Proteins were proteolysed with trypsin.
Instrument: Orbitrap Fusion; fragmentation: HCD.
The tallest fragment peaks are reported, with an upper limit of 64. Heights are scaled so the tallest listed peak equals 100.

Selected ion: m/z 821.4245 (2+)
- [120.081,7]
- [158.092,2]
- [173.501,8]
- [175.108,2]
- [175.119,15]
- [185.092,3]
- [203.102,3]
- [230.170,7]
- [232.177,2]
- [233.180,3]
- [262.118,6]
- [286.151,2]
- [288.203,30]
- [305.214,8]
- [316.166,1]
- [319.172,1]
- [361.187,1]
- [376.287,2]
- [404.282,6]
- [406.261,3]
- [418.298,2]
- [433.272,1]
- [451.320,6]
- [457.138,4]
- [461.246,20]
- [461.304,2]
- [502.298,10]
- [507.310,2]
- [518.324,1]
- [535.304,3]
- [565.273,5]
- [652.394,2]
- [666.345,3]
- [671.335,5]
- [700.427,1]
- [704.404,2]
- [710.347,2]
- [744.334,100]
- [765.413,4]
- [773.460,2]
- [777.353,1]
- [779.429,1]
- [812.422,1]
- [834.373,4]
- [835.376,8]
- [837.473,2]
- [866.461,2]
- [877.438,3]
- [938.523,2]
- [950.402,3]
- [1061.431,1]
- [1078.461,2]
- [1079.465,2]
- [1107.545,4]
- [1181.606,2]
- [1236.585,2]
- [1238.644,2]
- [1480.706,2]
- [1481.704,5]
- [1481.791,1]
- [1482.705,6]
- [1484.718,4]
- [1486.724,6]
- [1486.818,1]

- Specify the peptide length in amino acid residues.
  12 residues in total.

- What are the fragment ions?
  158.092 y1-NH3; 175.119 y1; 286.151 y2-NH3; 305.214 tag ion; 406.261 b1; 461.246 y4; 507.310 a2; 535.304 b2; 666.345 b3; 765.413 b4; 812.422 precursor-H2O 2+; 866.461 b5; 877.438 y8; 1107.545 y10; 1181.606 b8; 1236.585 y11

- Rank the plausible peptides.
  [TMTpro]-TEMVTISDASQR 99%

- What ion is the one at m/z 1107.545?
  The identity of the m/z 1107.545 peak is y10: the last 10 residues (MVTISDASQR), charge 1+.

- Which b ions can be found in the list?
  b1, b2, b3, b4, b5 and b8.

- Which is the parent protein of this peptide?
  Erythrocyte membrane protein band 4.1-like 2 (Epb41l2, A0A0G2K162), residues 918 to 929.